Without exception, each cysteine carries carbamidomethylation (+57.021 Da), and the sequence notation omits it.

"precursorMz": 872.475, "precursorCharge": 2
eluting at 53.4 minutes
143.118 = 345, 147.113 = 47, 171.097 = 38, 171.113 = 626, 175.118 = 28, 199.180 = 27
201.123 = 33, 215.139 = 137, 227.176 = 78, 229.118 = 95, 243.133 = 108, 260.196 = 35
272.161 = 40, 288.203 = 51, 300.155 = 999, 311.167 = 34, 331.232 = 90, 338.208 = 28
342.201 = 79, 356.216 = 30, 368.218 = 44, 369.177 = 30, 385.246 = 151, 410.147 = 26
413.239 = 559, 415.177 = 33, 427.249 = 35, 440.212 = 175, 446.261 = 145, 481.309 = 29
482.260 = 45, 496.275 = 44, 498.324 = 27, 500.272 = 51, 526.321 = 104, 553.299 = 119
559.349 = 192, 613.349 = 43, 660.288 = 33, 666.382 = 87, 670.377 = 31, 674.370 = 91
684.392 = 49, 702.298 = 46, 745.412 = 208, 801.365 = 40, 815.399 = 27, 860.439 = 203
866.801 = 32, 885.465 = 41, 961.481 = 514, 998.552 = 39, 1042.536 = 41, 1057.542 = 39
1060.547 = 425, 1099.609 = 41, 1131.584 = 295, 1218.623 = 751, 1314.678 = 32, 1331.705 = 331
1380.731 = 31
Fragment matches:
mz,ion
147.113,y1 +K
260.196,y2 +L
331.232,y3 +A
446.261,y4 +D
559.349,y5 +L
674.370,y6 +D
745.412,y7 +A
860.439,y8 +D
961.481,y9 +T
1060.547,y10 +V
1131.584,y11 +A
1218.623,y12 +S
1331.705,y13 +L
171.113,b2 +AV
300.155,b3 +E
413.239,b4 +I
526.321,b5 +L
613.349,b6 +S
684.392,b7 +A
1042.536,y10-H2O
1314.678,y13-NH3
666.382,b7-H2O
143.118,a2
272.161,a3
385.246,a4
498.324,a5
199.180,int(IL-CO)
201.123,int(LS)
215.139,int(EI-CO)
227.176,int(IL)
229.118,int(VE)
243.133,int(EI)
338.208,int(EIL-H2O)
342.201,int(VEI)
356.216,int(EIL)
Best match: AVEILSAVTDADLDALK (99%)
Modified residues: none | Matched intensity: 86% | Cleavages seen: 15 of 16 | Protein's organism: Amycolatopsis mediterranei | Measured neutral mass: 1742.935 Da

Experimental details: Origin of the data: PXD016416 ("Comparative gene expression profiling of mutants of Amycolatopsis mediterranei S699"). The biological material was derived from Amycolatopsis mediterranei S699. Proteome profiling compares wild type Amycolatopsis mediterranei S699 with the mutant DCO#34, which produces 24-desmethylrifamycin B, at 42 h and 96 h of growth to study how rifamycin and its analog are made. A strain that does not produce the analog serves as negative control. Proteins were digested with trypsin. MS/MS acquired on Q Exactive.